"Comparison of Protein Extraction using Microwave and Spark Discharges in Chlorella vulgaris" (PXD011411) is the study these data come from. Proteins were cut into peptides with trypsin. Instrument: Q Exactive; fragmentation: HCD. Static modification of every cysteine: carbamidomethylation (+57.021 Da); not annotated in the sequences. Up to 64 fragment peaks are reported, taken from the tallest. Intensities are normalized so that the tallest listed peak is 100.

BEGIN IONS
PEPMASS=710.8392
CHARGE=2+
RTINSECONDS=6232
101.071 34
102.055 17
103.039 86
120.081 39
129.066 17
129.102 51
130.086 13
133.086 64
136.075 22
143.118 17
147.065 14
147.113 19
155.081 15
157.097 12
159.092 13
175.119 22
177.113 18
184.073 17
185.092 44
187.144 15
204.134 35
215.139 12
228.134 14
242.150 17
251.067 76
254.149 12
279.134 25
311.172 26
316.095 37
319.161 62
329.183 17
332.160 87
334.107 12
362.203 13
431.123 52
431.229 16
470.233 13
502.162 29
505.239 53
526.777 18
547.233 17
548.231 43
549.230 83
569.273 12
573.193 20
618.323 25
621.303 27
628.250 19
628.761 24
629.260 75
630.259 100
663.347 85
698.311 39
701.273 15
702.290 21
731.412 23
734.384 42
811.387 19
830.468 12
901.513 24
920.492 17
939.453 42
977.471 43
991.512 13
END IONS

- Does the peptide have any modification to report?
  Yes, modified as follows: oxidation on M3 and deamidation on N11.

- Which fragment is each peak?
  102.055 is a1; 129.102 is y1-H2O; 130.086 is y1-NH3; 147.113 is y1; 159.092 is imm W; 204.134 is y2; 242.150 is int. AAV; 316.095 is b3-H2O; 319.161 is y3; 334.107 is b3; 431.123 is b4-H2O; 502.162 is b5-H2O; 505.239 is y4; 573.193 is b6-H2O; 618.323 is y5; 731.412 is y6; 901.513 is y8

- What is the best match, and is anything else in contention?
  EGM(+15.99)DAAVLLWN(+0.98)GK
Match confidence: 0.99
Alternatives: none

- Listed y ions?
  y1, y2, y3, y4, y5, y6 and y8.

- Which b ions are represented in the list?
  b3.